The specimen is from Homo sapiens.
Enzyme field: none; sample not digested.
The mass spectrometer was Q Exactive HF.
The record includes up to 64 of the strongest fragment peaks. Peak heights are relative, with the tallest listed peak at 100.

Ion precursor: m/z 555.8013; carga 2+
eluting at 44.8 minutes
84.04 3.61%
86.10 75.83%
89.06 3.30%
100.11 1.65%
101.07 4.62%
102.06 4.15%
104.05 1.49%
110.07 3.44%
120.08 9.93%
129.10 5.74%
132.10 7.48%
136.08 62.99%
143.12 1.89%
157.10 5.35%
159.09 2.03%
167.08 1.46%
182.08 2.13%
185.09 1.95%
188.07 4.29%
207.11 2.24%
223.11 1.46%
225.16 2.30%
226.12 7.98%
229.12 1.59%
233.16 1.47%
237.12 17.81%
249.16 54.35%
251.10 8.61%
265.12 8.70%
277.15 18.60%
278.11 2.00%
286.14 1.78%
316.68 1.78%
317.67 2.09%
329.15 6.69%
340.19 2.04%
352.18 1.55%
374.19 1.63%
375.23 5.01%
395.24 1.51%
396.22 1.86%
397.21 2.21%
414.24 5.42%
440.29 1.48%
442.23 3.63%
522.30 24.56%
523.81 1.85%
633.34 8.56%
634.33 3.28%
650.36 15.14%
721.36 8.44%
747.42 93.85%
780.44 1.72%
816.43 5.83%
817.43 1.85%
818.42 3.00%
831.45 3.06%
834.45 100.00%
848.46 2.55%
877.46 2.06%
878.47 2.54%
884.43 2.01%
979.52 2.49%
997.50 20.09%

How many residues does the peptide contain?
The peptide has 9 residues.

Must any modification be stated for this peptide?
No.

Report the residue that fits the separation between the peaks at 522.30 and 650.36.
Observed 128.06, residue mass 128.06, matched to glutamine (Q).

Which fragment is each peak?
132.10 y1+ +L, 375.23 y3+ +SR, 522.30 y4+ +F, 650.36 y5+ +Q, 747.42 y6+ +P, 834.45 y7+ +S, 997.50 y8+ +Y, 277.15 b2+ +IY, 633.34 y5-NH3+, 316.68 y5-H2O++, 816.43 y7-H2O+, 817.43 y7-NH3+, 249.16 a2+, 157.10 int. SP-CO, 167.08 int. SP-H2O, 185.09 int. SP, 223.11 int. YS-CO, 226.12 int. PQ, 251.10 int. YS, 84.04 Imm-Q-NH3, 86.10 Imm-L/I, 101.07 Imm-Q, 120.08 Imm-F, 136.08 Imm-Y

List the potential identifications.
IYSPQFSRL 99%

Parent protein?
Myosin-IIIb (MYO3B, Q8WXR4), residues 391 to 399.